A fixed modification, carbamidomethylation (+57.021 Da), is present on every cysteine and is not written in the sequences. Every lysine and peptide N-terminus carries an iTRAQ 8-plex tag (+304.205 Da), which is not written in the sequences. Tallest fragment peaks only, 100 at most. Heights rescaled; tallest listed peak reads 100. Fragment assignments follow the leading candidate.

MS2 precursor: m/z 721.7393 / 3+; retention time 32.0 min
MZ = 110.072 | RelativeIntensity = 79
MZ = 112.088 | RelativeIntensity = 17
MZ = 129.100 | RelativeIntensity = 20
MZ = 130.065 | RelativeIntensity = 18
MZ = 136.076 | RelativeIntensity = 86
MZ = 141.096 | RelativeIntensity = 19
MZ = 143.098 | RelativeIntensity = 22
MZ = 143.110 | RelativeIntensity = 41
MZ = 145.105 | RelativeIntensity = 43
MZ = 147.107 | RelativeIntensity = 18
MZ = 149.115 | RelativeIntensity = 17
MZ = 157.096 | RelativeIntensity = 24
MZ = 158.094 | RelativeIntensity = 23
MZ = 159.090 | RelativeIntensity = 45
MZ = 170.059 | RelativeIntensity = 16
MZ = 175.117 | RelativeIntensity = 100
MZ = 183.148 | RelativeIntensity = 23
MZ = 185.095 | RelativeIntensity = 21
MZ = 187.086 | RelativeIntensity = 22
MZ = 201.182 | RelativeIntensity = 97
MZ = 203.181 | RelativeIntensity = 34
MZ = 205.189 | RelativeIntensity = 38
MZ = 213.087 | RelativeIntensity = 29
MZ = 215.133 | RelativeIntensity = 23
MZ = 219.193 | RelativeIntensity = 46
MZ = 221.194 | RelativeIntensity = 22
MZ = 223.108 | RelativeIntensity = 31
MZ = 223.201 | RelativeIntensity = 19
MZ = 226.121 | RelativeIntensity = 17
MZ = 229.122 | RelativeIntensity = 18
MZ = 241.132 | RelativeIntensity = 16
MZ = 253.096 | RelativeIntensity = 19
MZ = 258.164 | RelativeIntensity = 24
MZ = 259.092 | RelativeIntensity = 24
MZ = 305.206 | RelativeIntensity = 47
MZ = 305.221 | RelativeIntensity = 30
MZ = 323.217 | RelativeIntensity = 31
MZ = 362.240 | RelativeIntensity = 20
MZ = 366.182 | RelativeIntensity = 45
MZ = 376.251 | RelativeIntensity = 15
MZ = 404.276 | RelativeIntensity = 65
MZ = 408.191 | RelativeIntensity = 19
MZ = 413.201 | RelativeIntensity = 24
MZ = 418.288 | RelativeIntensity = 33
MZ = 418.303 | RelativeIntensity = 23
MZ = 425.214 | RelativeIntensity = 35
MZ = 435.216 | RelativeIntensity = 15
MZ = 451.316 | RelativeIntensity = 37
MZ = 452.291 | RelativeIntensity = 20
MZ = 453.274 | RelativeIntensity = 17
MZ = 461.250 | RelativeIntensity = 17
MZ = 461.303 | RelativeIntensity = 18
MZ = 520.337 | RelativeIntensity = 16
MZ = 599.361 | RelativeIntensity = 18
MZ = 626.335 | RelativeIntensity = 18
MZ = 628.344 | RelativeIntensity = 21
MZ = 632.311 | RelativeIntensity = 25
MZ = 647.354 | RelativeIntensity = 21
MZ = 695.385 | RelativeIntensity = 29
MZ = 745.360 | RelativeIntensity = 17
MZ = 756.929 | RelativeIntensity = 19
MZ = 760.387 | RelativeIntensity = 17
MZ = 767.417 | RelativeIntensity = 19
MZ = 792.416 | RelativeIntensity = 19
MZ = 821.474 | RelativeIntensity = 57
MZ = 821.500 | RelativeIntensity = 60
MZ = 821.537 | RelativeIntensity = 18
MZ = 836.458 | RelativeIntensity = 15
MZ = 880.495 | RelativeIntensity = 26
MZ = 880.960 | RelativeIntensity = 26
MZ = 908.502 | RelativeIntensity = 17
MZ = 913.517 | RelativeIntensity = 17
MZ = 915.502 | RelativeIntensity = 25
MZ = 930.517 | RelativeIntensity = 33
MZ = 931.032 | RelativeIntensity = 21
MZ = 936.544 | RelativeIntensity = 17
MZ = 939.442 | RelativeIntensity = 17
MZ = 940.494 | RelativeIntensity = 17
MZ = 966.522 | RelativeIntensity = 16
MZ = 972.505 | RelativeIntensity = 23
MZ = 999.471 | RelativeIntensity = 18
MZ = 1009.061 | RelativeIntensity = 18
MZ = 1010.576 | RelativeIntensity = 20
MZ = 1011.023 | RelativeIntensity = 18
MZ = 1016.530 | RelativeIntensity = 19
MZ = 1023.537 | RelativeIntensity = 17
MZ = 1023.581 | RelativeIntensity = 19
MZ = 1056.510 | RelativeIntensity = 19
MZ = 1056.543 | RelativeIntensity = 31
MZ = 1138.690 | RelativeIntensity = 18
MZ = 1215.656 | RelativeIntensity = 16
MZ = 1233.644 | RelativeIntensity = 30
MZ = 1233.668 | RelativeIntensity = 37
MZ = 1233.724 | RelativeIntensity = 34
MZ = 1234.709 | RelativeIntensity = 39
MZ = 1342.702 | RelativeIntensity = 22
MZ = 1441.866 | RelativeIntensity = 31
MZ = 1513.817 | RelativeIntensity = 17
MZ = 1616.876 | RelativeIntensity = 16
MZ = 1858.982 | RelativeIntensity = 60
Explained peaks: 175.12 y1 +R, 425.21 y3 +SY, 821.50 y7, 1023.54 y9 +SD, 1233.67 y11 +PL, 695.39 y12++ +R, 404.28 b1 +V, 461.30 b2 +G, 930.52 b6, 1342.70 b10, 756.93 b12++ +LG, 913.52 b15++ +LIS, 158.09 y1-NH3, 408.19 y3-NH3, 1215.66 y11-H2O, 1010.58 b7-NH3, 520.34 a3, 413.20 PLSD internal, 136.08 imm. Y
Assignment: VGSPERPLSDLGLISYR
Chance of being right: 0.99
PTMs: only the fixed ones
Precursor error: -1.9 ppm
From protein: Histone acetyltransferase (KAT7, A0ABI7XPU4)
Position in protein: 504-520
Measured neutral mass: 2162.196 Da
Order not fixed by the main ion series: S3-E5, P7-L8, S9-D10, L11-G12

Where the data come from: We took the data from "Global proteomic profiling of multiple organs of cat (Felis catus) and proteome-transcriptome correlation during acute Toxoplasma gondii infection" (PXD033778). Species: Felis catus. Digest: trypsin. Source instrument: TripleTOF 5600.